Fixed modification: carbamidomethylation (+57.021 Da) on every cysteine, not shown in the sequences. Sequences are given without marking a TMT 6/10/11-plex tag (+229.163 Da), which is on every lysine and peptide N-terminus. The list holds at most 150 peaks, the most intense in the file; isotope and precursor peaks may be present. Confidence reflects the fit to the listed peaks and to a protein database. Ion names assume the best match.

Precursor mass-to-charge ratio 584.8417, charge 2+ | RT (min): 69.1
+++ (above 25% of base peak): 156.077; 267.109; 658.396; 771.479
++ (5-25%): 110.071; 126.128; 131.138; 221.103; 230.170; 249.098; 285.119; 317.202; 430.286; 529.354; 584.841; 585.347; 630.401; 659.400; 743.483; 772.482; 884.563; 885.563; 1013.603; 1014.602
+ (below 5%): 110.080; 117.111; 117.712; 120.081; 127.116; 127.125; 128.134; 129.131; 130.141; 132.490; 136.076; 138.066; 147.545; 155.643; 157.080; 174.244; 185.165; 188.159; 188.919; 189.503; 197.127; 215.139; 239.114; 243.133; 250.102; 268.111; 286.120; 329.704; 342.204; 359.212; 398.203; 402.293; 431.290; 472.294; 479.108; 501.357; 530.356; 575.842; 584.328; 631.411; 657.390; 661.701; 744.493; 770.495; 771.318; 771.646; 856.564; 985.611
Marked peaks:
ion	m/z
Imm-H	110.07
reporter ion	126.13
reporter ion	127.13
reporter ion	128.13
reporter ion	129.13
reporter ion	130.14
reporter ion	131.14
y1-H2O	138.07
y1	156.08
y1 iso1	157.08
internal EI-CO	215.14
cleaved tag	230.17
internal EI	243.13
y2-H2O	267.11
y2-H2O iso1	268.11
y2	285.12
y2 iso1	286.12
b1	317.20
internal LVE	342.20
y3	398.20
a2	402.29
b2	430.29
b2 iso1	431.29
a3	501.36
b3	529.35
b3 iso1	530.36
parent-H2O++	575.84
parent++	584.84
parent++ iso1	585.35
a4	630.40
a4 iso1	631.41
b4	658.40
b4 iso1	659.40
a5	743.48
a5 iso1	744.49
b5	771.48
b5 iso1	772.48
a6	856.56
b6	884.56
b6 iso1	885.56
a7	985.61
b7	1013.60
b7 iso1	1014.60
Top candidate: SLVEIIEH (prob. 0.99)
Chemical formula: C50[13C]4H90N11[15N]O16 | Theoretical neutral mass: 1167.6702 Da | Error: -1.2 ppm | Explained intensity: 91% | Bond coverage: 7 of 7

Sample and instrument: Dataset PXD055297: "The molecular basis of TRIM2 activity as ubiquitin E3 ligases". Species listed for the study: Homo sapiens and Mus musculus. Conditions of this sample: method: TMT isobaric labelling, high pH reversed-phase fractionation, nanoLC-MS/MS DDA; fraction: fraction 10. Digestion enzyme: trypsin. The method of fragmentation was HCD.